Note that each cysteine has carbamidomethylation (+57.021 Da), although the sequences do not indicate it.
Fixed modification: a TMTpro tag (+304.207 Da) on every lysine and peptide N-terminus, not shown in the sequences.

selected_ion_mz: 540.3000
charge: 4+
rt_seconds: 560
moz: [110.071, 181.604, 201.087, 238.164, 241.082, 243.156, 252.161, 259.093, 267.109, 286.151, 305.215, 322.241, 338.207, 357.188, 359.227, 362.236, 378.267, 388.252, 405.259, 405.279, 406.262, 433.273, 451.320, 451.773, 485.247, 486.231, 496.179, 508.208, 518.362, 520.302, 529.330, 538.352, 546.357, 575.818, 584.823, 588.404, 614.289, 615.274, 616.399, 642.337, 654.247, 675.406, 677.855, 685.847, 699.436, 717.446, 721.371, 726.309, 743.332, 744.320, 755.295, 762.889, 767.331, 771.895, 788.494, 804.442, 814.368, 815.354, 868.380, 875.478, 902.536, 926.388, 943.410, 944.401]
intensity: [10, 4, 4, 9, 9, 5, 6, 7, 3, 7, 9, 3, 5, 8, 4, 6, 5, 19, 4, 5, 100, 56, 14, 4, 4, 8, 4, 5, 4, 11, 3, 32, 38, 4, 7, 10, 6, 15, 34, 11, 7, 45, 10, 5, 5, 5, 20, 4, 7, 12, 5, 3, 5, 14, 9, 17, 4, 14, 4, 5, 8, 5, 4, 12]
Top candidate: TPLTSADEHNIHSK
Posterior probability: 0.99
Alternative assignments: none close
Modified residues: only the fixed ones | Monoisotopic mass: 2157.1675 Da | Mass error: +1.6 ppm | Bonds covered: 12 of 13 | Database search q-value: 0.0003 | Order not shown by the fragments: P2-L3
Ions assigned:
110.071,immonium H
267.109,int. EH
305.215,cleaved tag
338.207,y3(2+)
378.267,a1
406.262,b1
451.320,y1
451.773,y5(2+)
496.179,int. DEHN
520.302,y6(2+)
538.352,y2
575.818,y7-H2O(2+)
584.823,y7(2+)
588.404,a3
616.399,b3
642.337,y8(2+)
675.406,y3
677.855,y9(2+)
685.847,b10(2+)
699.436,b4-H2O
717.446,b4
721.371,y10(2+)
762.889,y11-H2O(2+)
771.895,y11(2+)
788.494,y4
902.536,y5

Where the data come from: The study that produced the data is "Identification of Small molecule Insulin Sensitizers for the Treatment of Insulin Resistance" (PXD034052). The biological material was derived from Mus musculus. Conditions of this sample: multiplex: pooled TMTpro-16plex channels of mixed experimental conditions. Protein cleavage by trypsin. The fragmentation method was HCD, and the measurements were made on Orbitrap Eclipse.